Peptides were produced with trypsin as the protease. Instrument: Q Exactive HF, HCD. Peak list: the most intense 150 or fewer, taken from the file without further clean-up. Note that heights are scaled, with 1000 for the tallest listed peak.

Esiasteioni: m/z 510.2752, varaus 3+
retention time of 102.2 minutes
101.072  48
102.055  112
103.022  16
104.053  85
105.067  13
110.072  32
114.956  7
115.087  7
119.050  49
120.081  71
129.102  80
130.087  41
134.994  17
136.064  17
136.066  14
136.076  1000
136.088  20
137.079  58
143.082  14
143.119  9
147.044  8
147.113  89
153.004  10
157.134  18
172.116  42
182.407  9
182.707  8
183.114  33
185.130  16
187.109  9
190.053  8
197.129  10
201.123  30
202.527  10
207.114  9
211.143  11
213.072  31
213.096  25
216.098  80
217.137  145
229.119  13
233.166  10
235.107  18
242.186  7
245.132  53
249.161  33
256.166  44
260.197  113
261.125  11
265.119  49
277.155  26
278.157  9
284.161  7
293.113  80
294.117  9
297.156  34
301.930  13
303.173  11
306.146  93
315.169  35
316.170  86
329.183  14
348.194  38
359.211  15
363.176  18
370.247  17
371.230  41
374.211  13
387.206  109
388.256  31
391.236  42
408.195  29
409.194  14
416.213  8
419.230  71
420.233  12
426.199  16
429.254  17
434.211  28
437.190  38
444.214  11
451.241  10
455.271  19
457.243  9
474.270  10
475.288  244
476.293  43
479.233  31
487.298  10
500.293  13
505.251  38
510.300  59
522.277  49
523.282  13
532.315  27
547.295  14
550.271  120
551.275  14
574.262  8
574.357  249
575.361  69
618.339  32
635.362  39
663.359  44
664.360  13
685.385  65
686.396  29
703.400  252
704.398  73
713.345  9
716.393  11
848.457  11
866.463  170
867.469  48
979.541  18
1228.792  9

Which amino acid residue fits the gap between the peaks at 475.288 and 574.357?
The spacing comes out at 99.069. That corresponds to valine (V), residue mass 99.068.

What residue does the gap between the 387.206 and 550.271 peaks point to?
The peaks are 163.065 apart, matching tyrosine (Y) with residue mass 163.063.

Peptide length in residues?
Length: 13 residues.

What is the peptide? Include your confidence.
1) MLAAYLYEVSQLK	0.99

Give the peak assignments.
147.113 is y1, 260.197 is y2, 388.256 is y3, 475.288 is y4, 574.357 is y5, 703.400 is y6, 866.463 is y7, 979.541 is y8, 245.132 is b2, 316.170 is b3, 387.206 is b4, 550.271 is b5, 663.359 is b6, 129.102 is y1-H2O, 130.087 is y1-NH3, 242.186 is y2-H2O, 370.247 is y3-H2O, 371.230 is y3-NH3, 685.385 is y6-H2O, 848.457 is y7-H2O, 217.137 is a2, 359.211 is a4, 522.277 is a5, 635.362 is a6, 115.087 is internal AA-CO, 143.082 is internal AA, 157.134 is internal LA-CO, 185.130 is internal LA, 187.109 is internal VS, 201.123 is internal EV-CO, 207.114 is internal AY-CO, 216.098 is internal SQ, 229.119 is internal EV, 235.107 is internal AY, 249.161 is internal YL-CO, 256.166 is internal LAA, 265.119 is internal YE-CO, 277.155 is internal YL, 293.113 is internal YE, 297.156 is internal VSQ-H2O, 306.146 is internal AAY, 315.169 is internal VSQ, 329.183 is internal SQL, 348.194 is internal AYL, 419.230 is internal LAAY, 101.072 is Q immonium, 102.055 is E immonium, 104.053 is M immonium, 136.076 is Y immonium, 137.079 is Y immonium iso1, 278.157 is internal YL iso1, 294.117 is internal YE iso1, 420.233 is internal LAAY iso1, 476.293 is y4 iso1, 523.282 is a5 iso1, 551.275 is b5 iso1, 575.361 is y5 iso1, 664.360 is b6 iso1, 704.398 is y6 iso1, 867.469 is y7 iso1

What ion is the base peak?
At m/z 136.076 the ion is Y immonium, which denotes the immonium ion of tyrosine.

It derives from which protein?
Cytosolic non-specific dipeptidase (Cndp2, Q9D1A2), residues 462 to 474.